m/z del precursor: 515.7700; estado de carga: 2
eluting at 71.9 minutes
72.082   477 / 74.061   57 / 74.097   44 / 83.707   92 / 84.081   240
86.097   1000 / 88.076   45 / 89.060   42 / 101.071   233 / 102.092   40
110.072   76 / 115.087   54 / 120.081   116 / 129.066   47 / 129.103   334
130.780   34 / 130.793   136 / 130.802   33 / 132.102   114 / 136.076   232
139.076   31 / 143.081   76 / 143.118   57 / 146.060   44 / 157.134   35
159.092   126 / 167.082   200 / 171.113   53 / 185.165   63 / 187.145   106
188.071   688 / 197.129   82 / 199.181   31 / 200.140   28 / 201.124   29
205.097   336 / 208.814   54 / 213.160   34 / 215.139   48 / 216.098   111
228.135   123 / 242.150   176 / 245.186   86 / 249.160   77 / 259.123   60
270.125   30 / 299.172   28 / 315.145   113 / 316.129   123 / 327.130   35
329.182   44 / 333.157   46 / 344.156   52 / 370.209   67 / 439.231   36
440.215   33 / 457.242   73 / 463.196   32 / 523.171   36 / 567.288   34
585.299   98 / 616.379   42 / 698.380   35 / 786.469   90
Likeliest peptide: AAVQSQLQW - confident
Modifications: none
Precursor mass error: +1.1 ppm
Explained intensity: 45%
Bond coverage: 7 of 8
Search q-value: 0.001
Protein match: Microtubule-actin cross-linking factor 1, isoforms 1/2/3/4/5 (MACF1, Q9UPN3)
Protein's organism: Homo sapiens
Precursor neutral mass: 1029.525 Da
Assigned peaks:
y1: 205.097
y2: 333.157
b2: 143.081
b3: 242.150
b4: 370.209
b5: 457.242
b6: 585.299
b7: 698.380
y2-H2O: 315.145
y2-NH3: 316.129
b5-H2O: 439.231
b5-NH3: 440.215
b6-H2O: 567.288
a2: 115.087
internal AVQ: 299.172
internal SQL: 329.182
internal QSQ: 344.156
immonium V: 72.082
immonium L/I: 86.097
immonium Q: 101.071
immonium W: 159.092

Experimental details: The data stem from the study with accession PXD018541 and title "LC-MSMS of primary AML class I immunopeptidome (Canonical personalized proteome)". The sample derives from Homo sapiens. Sample details: material: leukemic blasts; clinical group: acute myeloid leukemia; extract: MHC class I peptides. Keep in mind that nobody digested this sample with a protease before measuring it. Measurements were performed with Q Exactive HF as the instrument.